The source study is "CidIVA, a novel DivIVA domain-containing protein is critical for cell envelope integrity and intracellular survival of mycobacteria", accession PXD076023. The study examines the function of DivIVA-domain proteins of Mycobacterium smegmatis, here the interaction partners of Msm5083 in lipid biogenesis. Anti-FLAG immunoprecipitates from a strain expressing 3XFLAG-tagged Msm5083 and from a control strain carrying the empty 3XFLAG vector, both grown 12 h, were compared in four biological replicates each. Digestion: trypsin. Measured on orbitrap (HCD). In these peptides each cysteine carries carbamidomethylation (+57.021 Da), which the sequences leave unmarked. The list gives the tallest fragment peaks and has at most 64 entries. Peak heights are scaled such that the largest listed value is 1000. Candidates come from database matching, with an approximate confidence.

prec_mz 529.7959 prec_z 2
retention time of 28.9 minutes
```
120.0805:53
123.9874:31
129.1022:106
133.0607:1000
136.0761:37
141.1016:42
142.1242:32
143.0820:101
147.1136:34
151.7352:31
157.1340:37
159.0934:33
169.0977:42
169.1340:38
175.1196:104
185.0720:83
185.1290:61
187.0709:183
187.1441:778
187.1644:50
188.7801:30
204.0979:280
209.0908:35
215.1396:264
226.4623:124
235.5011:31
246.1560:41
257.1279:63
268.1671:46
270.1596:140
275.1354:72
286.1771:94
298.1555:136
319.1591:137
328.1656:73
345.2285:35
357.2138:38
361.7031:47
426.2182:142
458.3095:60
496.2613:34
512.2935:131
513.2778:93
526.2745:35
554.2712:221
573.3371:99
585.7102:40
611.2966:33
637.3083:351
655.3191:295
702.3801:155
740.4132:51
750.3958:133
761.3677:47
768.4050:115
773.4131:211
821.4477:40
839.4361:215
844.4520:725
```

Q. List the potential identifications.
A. TLAAEDLVAR - 99%

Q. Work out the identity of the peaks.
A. 175.1196 -> y1; 246.1560 -> y2; 345.2285 -> y3; 458.3095 -> y4; 573.3371 -> y5; 702.3801 -> y6; 773.4131 -> y7; 844.4520 -> y8; 215.1396 -> b2; 286.1771 -> b3; 357.2138 -> b4; 268.1671 -> b3-H2O; 187.1441 -> a2

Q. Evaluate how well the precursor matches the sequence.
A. Error in ppm: +0.4 (calculated m/z 529.7957).

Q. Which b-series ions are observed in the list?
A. b2, b3 and b4.